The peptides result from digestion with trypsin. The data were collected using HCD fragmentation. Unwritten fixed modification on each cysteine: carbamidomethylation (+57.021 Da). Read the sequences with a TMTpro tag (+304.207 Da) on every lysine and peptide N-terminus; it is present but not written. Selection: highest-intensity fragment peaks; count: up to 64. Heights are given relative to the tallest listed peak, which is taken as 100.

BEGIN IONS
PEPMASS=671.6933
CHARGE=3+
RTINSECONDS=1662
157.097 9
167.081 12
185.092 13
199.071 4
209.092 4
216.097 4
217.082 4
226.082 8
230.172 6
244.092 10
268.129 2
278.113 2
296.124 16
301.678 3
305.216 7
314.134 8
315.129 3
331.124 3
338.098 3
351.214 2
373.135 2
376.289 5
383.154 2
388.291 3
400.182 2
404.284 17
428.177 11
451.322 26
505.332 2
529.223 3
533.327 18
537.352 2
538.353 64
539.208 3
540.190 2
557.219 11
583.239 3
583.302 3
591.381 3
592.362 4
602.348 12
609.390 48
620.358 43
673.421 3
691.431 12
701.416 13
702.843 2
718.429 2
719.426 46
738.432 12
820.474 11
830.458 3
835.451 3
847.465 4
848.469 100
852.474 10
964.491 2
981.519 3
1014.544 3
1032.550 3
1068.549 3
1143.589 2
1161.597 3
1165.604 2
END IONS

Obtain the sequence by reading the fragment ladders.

Precursor record: m/z 671.6933 | charge 3+ | neutral mass 2012.058 Da.

y series read C-terminus first; origin at water plus a proton (19.018):
y1 451.322: +432.304 = K(+304.21)
y2 538.353: +87.031 = S
y3 609.390: +71.037 = A
y4 738.432: +129.042 = E
y5 852.474: +114.042 = N
y6 981.519: +129.045 = E
y7 1068.549: +87.030 = S
y8 1165.604: +97.055 = P
Subtracting the last y ion from MH+: 847.46 = an unassigned stretch

In the b series, reading runs from the N-terminus and begins at a proton (1.007):
b1 404.284: +403.277 = V with the terminal +304.21
b2 533.327: +129.043 = E
b3 620.358: +87.031 = S
b4 719.426: +99.068 = V
b5 848.469: +129.043 = E
b7 1032.550: +184.081 = tentatively P + S, order unknown
b8 1161.597: +129.047 = E

Result: VESVEPSENEASK, 2012.056 Da (calculated).

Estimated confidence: 99%
Fragment matches:
- 451.322: y1
- 538.353: y2
- 609.390: y3
- 738.432: y4
- 852.474: y5
- 981.519: y6
- 1068.549: y7
- 1165.604: y8
- 583.302: y8^2+
- 404.284: b1
- 533.327: b2
- 620.358: b3
- 719.426: b4
- 848.469: b5
- 1032.550: b7
- 1161.597: b8
- 591.381: y3-18
- 835.451: y5-17
- 964.491: y6-17
- 602.348: b3-18
- 701.416: b4-18
- 830.458: b5-18
- 1014.544: b7-18
- 1143.589: b8-18
- 376.289: a1
- 505.332: a2
- 592.362: a3
- 691.431: a4
- 820.474: a5
- 157.097: PS-28 internal
- 167.081: PS-18 internal
- 185.092: PS internal
- 199.071: ES-18 internal
- 216.097: EN-28 internal
- 217.082: ES internal
- 226.082: EN-18 internal
- 244.092: EN internal
- 296.124: EPS-18 internal
- 314.134: EPS internal
- 315.129: NEA internal
- 331.124: SEN internal
- 373.135: ENE internal
- 428.177: PSEN internal
- 557.219: PSENE internal
- 305.216: whole tag